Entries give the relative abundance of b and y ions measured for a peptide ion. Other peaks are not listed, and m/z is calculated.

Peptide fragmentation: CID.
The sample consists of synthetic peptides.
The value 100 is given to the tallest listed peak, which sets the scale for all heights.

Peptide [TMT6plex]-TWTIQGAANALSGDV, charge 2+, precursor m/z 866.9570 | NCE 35
• 817.405:100 = y9
• 1058.583:57 = b8
• 731.429:50 = b4
• 987.546:43 = b7
• 1356.747:32 = b11
• 1243.663:31 = b10
• 1002.485:30 = y11
• 675.331:28 = y7
• 746.368:21 = y8
• 1172.626:18 = b9
• 490.251:17 = y5
• 859.488:15 = b5
• 377.167:14 = y4
• 618.345:14 = b3
• 517.297:11 = b2
• 1115.569:10 = y12
• 1216.617:8 = y13
• 561.288:7 = y6
• 916.509:7 = b6
• 331.218:5 = b1
• 874.427:1 = y10
• 1402.696:1 = y14

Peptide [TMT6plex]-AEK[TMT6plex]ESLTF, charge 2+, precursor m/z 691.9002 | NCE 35
• 609.361:100 = b7++
• 558.837:94 = b6++
• 502.295:68 = b5++
• 458.779:47 = b4++
• 953.551:14 = y6
• 430.250:12 = b2
• 1082.593:8 = y7
• 301.207:6 = b1
• 1116.667:4 = b6
• 380.218:3 = y3
• 916.550:3 = b4
• 1003.582:3 = b5
• 267.134:2 = y2
• 467.250:2 = y4
• 787.508:2 = b3

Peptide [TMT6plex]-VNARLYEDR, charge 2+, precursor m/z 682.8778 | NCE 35
• 1190.637:100 = b8
• 595.822:72 = b8++
• 1075.610:47 = b7
• 290.146:20 = y2
• 670.420:4 = b4
• 695.336:4 = y5
• 538.309:3 = b7++
• 582.252:3 = y4
• 946.567:3 = b6
• 329.239:2 = b1
• 443.282:2 = b2
• 461.741:2 = y7++
• 514.319:2 = b3
• 518.762:2 = y8++
• 473.787:1 = b6++
• 783.504:1 = b5
• 922.474:1 = y7
• 1036.517:1 = y8

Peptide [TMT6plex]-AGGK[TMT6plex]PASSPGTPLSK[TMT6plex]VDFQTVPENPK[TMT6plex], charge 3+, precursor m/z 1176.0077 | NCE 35
• 1357.278:100 = b21++
• 813.467:87 = y5
• 1119.657:85 = b17++
• 473.328:37 = y2
• 1288.710:36 = y9
• 1377.758:33 = y22++
• 1307.744:28 = b20++
• 1257.220:25 = b19++
• 1470.326:25 = b23++
• 1527.347:24 = b24++
• 1062.143:23 = b16++
• 772.508:18 = b4
• 1158.154:17 = y17++
• 1012.609:16 = b15++
• 1114.662:16 = b8
• 1206.681:14 = y18++
• 1013.583:13 = y7
• 1369.784:13 = b11
• 1193.191:11 = b18++
• 1403.737:11 = y10
• 587.371:10 = y3
• 1293.713:9 = y20++
• 912.535:8 = y6
• 1079.120:8 = y15++
• 1129.643:6 = y16++
• 1502.805:6 = y11
• 376.276:5 = y1
• 974.051:5 = y13++
• 1027.630:5 = b7
• 1141.641:5 = y8
• 869.561:4 = b5
• 930.535:4 = y12++
• 940.598:4 = b6
• 1466.837:4 = b12
• 1666.953:4 = b14
• 685.396:3 = b11++
• 833.980:3 = b14++
• 1250.197:3 = y19++
• 1268.736:3 = b10
• 1613.408:3 = y25++
• 634.872:2 = b10++
• 716.414:2 = y4
• 790.464:2 = b13++
• 1405.805:2 = b22++
• 1575.874:2 = b25++
• 1579.921:2 = b13
• 1584.897:2 = y24++
• 733.922:1 = b12++
• 751.906:1 = y11++

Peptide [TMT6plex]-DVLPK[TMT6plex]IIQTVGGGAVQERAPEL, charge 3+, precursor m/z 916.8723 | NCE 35
• 1183.607:100 = y12
• 683.447:80 = b8++
• 733.971:79 = b9++
• 1096.634:73 = y19++
• 619.418:65 = b7++
• 783.505:60 = b10++
• 562.876:58 = b6++
• 812.016:46 = b11++
• 557.350:37 = b3
• 954.090:29 = b15++
• 345.197:28 = b1
• 1383.723:28 = y14
• 1282.675:27 = y13
• 444.266:26 = b2
• 506.775:26 = y9++
• 1126.585:26 = y11
• 1202.710:26 = y21++
• 840.527:25 = b12++
• 842.437:24 = y7
• 1153.176:24 = y20++
• 1082.641:23 = b17++
• 585.336:20 = y5
• 869.037:18 = b13++
• 1511.781:18 = y15
• 1069.564:15 = y10
• 714.378:14 = y6
• 869.478:13 = y17++
• 941.505:13 = y8
• 1160.691:11 = b18++
• 1196.210:11 = b19++
• 1624.865:11 = y16
• 904.556:10 = b14++
• 1012.542:10 = y9
• 812.936:9 = y16++
• 1018.119:9 = b16++
• 1124.744:9 = b6
• 1237.828:8 = b7
• 358.197:5 = y3
• 1365.887:5 = b8
• 563.796:4 = y11++
• 756.394:3 = y15++
• 1011.660:3 = b5
• 1737.949:3 = y17
• 641.841:2 = y13++
• 654.402:2 = b4
• 692.365:2 = y14++
• 1048.107:2 = y18++
• 1244.736:2 = b20++
• 1466.935:2 = b9
• 1566.003:2 = b10
• 429.234:1 = y4
• 1309.258:1 = b21++

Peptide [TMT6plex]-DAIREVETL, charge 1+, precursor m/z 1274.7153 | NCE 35
• 930.525:100 = y8
• 1042.573:20 = b7
• 1143.621:6 = b8
• 685.419:3 = b4
• 814.462:3 = b5
• 913.530:3 = b6
• 416.234:2 = b2
• 529.318:2 = b3
• 859.488:2 = y7
• 746.404:1 = y6

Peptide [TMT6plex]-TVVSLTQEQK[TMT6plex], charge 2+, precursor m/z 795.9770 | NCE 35
• 1062.599:100 = y7
• 862.483:67 = y5
• 529.355:54 = b3
• 1161.668:53 = y8
• 430.286:44 = b2
• 616.387:44 = b4
• 376.276:42 = y1
• 729.471:40 = b5
• 504.334:39 = y2
• 1087.620:39 = b8
• 633.377:33 = y3
• 975.567:33 = y6
• 1215.678:32 = b9
• 761.435:26 = y4
• 1260.736:25 = y9
• 331.218:23 = b1
• 830.518:11 = b6
• 958.577:11 = b7
• 431.745:4 = y5++
• 488.287:2 = y6++

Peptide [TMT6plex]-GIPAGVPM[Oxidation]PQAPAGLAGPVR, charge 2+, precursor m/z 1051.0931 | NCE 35
• 724.456:100 = b6
• 1377.731:100 = y14
• 400.276:50 = b2
• 1701.911:50 = y18
• 625.387:33 = b5
• 851.459:33 = y18++
• 1133.643:33 = y12
• 837.494:25 = y9
• 908.531:17 = y10
• 568.366:8 = b4
• 689.369:8 = y14++
• 968.544:8 = b8
• 1264.692:8 = b11